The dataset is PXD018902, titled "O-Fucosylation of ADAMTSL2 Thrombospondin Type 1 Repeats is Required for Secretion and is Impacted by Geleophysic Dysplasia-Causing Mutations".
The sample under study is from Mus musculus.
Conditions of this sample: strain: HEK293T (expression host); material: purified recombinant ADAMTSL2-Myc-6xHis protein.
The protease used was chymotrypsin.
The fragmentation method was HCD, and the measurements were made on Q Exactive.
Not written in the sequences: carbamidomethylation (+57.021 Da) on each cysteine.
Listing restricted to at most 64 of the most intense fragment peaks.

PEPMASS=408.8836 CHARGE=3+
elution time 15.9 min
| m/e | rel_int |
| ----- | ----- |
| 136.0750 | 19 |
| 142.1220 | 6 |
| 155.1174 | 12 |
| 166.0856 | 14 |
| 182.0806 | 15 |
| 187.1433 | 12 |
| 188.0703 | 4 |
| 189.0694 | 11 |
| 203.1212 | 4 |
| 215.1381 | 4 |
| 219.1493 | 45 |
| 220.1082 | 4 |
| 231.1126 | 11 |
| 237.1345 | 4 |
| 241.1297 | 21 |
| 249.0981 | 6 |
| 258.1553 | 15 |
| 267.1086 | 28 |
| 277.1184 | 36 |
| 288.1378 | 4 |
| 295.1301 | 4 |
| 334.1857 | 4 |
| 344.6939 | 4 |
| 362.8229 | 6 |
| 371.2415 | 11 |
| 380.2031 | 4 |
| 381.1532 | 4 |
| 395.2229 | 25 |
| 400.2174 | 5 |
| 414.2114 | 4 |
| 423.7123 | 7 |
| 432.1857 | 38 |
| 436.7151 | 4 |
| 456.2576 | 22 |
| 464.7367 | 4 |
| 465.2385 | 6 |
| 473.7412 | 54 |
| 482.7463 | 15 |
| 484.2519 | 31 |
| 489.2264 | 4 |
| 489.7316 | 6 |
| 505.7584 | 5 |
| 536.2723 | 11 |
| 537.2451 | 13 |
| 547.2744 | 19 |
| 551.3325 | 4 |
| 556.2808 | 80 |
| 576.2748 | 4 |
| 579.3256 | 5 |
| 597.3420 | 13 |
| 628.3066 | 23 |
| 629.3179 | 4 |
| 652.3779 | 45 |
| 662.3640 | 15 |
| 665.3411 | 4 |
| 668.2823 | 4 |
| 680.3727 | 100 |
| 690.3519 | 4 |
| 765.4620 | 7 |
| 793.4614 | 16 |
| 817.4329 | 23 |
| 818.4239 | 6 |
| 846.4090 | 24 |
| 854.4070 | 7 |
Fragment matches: y9++ 556.2808, y3+ 432.1857, y2-H2O+ 277.1184, int(TRPE) 484.2519, y5+ 628.3066, y9-H2O++ 547.2744, b7+ 793.4614, y1+ 166.0856, b5+ 597.3420, a2+ 187.1433, b3+ 371.2415, a7+ 765.4620, y7+ 854.4070, y8++ 505.7584, b5-H2O+ 579.3256, y2+ 295.1301, int(PVH) 334.1857, b2+ 215.1381
Likeliest peptide: LTRPEPVHEF, probability 0.99
Modifications: none; Molecular formula: C56H85N15O16; Monoisotopic mass: 1223.6299 Da; Intensity explained: 34%; Bonds covered: 7 of 9; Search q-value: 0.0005; Protein: ADAMTS-like protein 2 (Adamtsl2, Q7TSK7); Protein's organism: Mus musculus; Observed mass: 1223.629 Da; Specificity: one end was not made by the enzyme; Order taken from the database: P4-E5, P6-V7